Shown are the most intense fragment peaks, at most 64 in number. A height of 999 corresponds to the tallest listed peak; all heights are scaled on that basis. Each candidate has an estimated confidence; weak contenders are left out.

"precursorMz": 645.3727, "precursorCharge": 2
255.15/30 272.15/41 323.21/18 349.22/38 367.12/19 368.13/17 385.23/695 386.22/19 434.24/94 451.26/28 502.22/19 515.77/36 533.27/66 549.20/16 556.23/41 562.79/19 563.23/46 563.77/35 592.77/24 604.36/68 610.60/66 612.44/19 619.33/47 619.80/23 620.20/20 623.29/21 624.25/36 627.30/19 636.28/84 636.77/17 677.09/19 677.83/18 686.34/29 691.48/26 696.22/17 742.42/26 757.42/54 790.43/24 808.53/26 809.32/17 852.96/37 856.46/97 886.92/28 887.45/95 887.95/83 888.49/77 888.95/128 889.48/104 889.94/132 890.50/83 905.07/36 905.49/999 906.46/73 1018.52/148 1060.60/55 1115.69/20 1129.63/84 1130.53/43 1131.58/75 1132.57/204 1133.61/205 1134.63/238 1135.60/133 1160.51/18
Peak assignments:
  272.15 y2 +PR
  385.23 y3 +L
  686.34 y6 +SVD
  757.42 y7 +A
  856.46 y8 +V
  434.24 b1 +(tmtpro)-E
  533.27 b2 +V
  604.36 b3 +A
  691.48 b4 +S
  790.43 b5 +V
  905.49 b6 +D
  1018.52 b7 +L
  1115.69 b8 +P
  255.15 y2-NH3
  887.45 b6-H2O
  636.28 parent-H2O++
  386.22 y3 iso1
  906.46 b6 iso1
Potential peptides:
  (tmtpro)-EVASVDLPR	secure
Mods: a TMTpro tag on the N-terminus | Calculated mass: 1288.7312 Da | Error: -0.2 ppm | Matched intensity: 51% | Bonds covered: 8 of 8

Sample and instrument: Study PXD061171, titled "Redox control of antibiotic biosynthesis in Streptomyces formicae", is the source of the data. The sample derives from Streptomyces formicae. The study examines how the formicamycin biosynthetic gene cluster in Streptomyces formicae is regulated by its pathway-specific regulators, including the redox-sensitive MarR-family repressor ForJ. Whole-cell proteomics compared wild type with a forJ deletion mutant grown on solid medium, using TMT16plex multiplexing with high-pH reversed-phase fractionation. Sample conditions: material: whole-cell biomass; medium: SFM agar; time: 5 days growth. Peptides were produced with trypsin as the protease. The mass spectrometer used was Orbitrap Eclipse, with CID as the fragmentation method. Fragments were measured at unit resolution, so match them within 0.5 m/z.